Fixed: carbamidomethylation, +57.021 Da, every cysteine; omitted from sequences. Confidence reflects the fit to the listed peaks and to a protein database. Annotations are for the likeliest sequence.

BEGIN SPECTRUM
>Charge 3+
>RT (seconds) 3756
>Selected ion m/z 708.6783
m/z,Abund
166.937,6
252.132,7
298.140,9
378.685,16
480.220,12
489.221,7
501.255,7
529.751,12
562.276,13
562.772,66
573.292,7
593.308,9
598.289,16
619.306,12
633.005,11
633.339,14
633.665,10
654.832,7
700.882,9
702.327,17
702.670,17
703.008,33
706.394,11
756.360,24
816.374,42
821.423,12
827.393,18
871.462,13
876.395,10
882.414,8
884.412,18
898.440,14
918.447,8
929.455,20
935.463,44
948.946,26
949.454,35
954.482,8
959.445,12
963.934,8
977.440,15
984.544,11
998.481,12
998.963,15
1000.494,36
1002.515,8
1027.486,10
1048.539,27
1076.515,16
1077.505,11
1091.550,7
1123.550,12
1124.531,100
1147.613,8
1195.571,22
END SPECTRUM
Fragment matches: {"y5": 619.306, "y6": 756.360, "y6^2": 378.685, "y7": 827.393, "y8": 898.440, "y9": 1027.486, "y10": 1124.531, "y10^2": 562.772, "y11": 1195.571, "y11^2": 598.289, "y12^2": 654.832, "y16^2": 884.412, "y17^2": 948.946, "y18^2": 998.481, "b5": 573.292, "b6": 702.327, "b7": 816.374, "b8": 929.455, "b9": 1000.494, "b16^2": 882.414, "precursor-H2O^3": 702.670, "precursor-NH3^3": 703.008, "int. APQ(deam)": 298.140, "y17^2 iso1": 949.454}
Call: KVESEENIAPQ(deam)AAHEEVSR (0.99)
Modifications: deamidation on Q11
Elemental formula: C88H142N26O35
Calculated monoisotopic mass: 2123.0131 Da
Mass error: -0.0 ppm
Backbone bonds with an ion: 14 of 18
Taxon: Ferrimicrobium acidiphilum
Precursor neutral mass: 2123.013 Da

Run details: The biological material was derived from Ferrimicrobium acidiphilum DSM 19497. Sample details: strain: DSM 19497; material: cells. Enzymatic digestion was performed using trypsin. MS/MS on Orbitrap Fusion, fragmentation by HCD.